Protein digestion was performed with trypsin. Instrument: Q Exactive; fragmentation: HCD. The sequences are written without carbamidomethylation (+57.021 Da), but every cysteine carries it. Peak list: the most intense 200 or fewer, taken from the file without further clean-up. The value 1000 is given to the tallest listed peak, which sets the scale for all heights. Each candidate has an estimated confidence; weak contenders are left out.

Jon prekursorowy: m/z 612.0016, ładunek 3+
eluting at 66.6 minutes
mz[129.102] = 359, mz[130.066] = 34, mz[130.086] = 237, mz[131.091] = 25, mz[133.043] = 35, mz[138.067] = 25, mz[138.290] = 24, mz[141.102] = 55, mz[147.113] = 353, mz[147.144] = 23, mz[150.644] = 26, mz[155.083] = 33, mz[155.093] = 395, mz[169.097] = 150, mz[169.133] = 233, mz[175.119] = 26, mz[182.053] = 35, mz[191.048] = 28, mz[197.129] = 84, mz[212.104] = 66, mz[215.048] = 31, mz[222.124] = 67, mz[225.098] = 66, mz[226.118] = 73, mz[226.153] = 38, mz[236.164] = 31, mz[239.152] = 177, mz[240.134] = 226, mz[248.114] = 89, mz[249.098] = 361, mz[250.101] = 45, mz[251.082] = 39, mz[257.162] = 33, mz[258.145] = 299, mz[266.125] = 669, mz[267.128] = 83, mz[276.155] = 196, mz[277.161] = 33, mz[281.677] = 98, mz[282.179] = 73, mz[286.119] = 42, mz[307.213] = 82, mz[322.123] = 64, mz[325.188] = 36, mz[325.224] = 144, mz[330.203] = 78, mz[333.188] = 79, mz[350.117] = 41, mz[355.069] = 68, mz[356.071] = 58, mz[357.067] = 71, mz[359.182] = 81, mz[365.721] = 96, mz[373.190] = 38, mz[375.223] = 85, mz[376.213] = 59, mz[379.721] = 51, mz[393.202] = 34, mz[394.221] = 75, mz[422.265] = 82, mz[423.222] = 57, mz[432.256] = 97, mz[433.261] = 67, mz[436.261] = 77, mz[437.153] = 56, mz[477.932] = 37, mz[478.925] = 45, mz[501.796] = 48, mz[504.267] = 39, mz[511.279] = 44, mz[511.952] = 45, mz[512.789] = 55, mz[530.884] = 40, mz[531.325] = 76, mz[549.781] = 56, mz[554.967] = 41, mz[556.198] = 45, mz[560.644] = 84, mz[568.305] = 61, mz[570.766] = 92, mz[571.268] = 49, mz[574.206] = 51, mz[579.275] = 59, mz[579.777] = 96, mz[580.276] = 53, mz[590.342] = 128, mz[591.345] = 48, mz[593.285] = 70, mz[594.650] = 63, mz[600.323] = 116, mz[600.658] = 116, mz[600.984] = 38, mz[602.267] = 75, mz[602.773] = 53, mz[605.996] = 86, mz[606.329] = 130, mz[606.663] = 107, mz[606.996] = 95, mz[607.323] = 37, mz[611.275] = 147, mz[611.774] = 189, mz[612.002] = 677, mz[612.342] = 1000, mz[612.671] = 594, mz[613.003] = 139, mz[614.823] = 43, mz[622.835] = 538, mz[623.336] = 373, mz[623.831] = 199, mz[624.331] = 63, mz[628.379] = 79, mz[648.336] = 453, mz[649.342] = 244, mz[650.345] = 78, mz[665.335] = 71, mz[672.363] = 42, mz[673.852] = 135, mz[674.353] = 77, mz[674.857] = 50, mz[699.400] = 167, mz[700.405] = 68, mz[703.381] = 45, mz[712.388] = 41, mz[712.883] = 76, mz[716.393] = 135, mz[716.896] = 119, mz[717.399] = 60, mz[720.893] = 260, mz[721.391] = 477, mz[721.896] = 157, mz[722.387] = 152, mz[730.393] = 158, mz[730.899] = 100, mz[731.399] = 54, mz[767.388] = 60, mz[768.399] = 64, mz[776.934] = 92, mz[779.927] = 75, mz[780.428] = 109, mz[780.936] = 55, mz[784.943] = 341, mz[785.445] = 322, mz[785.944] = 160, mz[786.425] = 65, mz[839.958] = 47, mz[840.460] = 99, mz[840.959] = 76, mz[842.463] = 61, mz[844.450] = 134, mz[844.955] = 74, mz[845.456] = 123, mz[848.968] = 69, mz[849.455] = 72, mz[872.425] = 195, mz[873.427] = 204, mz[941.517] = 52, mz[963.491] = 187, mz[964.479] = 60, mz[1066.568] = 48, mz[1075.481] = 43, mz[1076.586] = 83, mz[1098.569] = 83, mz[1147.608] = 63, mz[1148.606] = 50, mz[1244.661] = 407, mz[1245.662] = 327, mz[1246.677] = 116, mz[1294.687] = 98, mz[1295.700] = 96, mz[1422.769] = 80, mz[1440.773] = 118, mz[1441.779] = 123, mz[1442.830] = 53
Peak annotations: nothing assigned
Likeliest peptide: no confident match